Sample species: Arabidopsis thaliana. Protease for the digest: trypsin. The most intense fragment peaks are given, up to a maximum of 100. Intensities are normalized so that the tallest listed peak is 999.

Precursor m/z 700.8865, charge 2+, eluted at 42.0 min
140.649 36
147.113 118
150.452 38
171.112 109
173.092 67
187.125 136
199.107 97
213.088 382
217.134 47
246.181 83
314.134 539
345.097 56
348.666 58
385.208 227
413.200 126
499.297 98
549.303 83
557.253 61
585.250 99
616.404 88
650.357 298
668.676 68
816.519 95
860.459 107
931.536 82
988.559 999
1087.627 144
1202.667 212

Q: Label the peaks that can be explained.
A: y_1 = 147.113, a_2 = 171.112, b_2 = 199.107, internal PD = 213.088, y_2 = 246.181, b_3 = 314.134, a_4 = 385.208, b_4 = 413.200, a_6 = 557.253, b_6 = 585.250, y_6 = 616.404, y_13(2+) = 650.357, y_8 = 816.519, y_9 = 931.536, y_10 = 988.559, y_11 = 1087.627, y_12 = 1202.667

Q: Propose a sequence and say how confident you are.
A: TPDVGDTVSGILVK (confidence 0.99)